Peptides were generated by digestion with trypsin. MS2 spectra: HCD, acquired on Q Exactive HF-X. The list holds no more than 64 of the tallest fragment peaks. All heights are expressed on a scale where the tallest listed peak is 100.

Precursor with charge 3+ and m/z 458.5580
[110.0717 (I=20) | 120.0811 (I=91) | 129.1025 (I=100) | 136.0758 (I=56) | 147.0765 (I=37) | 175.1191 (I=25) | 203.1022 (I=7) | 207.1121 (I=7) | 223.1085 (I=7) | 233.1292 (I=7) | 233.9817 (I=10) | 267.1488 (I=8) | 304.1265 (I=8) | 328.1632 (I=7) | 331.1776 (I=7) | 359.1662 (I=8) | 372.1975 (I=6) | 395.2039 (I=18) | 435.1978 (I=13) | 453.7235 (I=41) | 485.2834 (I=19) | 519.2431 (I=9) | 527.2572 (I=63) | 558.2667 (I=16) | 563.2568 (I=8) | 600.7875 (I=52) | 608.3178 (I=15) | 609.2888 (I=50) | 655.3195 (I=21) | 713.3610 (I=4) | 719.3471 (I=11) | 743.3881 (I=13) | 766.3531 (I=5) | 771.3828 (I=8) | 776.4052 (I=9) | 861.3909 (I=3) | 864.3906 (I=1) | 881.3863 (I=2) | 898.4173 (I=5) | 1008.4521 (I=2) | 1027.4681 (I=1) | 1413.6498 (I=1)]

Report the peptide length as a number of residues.
It contains 11 residues.

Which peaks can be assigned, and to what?
ion	m/z
a2	129.1025
Imm-Y	136.0758
y9++	609.2888
y5	655.3195
y3	395.2039
y4	558.2667
internal-YRD	435.1978
b6	719.3471
y8-NH3++	519.2431
internal-YRDQ	563.2568
y5++	328.1632
y6-NH3	766.3531
y7-NH3	881.3863

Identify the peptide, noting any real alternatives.
GVYRDQPYGRY
How sure: 0.99

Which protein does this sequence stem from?
KH domain-containing, RNA-binding, signal transduction-associated protein 3 (Khdrbs3, Q9R226), residues 336 to 346.